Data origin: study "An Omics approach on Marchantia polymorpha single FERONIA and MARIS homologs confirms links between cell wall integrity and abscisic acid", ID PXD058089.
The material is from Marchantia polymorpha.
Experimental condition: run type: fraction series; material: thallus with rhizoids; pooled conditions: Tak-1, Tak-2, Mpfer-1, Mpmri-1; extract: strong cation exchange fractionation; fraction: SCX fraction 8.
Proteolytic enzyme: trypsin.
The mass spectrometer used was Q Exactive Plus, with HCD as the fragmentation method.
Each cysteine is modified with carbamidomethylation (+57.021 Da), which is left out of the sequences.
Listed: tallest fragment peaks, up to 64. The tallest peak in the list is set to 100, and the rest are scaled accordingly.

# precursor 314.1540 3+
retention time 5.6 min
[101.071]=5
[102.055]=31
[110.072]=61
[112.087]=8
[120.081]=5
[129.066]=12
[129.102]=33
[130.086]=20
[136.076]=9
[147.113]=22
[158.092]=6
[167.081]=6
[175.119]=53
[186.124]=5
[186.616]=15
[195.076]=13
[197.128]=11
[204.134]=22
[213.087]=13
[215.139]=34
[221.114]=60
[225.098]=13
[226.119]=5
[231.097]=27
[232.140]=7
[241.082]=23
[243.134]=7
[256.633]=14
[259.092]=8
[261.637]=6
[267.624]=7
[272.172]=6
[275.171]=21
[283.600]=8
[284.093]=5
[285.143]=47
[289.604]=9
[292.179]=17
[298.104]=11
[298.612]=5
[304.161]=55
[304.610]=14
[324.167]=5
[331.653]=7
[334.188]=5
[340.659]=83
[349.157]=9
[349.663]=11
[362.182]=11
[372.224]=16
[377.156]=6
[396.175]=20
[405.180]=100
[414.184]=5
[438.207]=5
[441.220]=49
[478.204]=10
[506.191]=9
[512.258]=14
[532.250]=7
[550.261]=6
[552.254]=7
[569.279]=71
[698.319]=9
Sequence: LEEGAHER 99%
PTMs: none; Formula: C38H61N13O15; Theoretical neutral mass: 939.4410 Da; Matched intensity: 65%; From protein: Cupin 2 conserved barrel domain-containing protein (AXG93_3661s1370, A0A176VLB1); Position in protein: 264-271; Residues whose order the peaks leave open: none
Peak annotations:
| m/z | ion |
|---|---|
| 101.071 | GA-CO internal |
| 102.055 | Imm-E |
| 110.072 | Imm-H |
| 112.087 | Imm-R-NH3 |
| 129.066 | GA internal |
| 158.092 | y1-NH3 |
| 175.119 | y1 |
| 215.139 | a2 |
| 221.114 | y3^2 |
| 231.097 | EE-CO internal |
| 241.082 | EE-H2O internal |
| 243.134 | b2 |
| 256.633 | y4^2 |
| 259.092 | EE internal |
| 285.143 | y5^2 |
| 304.161 | y2 |
| 340.659 | y6-H2O^2 |
| 349.663 | y6^2 |
| 405.180 | y7-H2O^2 |
| 414.184 | y7^2 |
| 441.220 | y3 |
| 512.258 | y4 |
| 552.254 | y5-NH3 |
| 569.279 | y5 |
| 698.319 | y6 |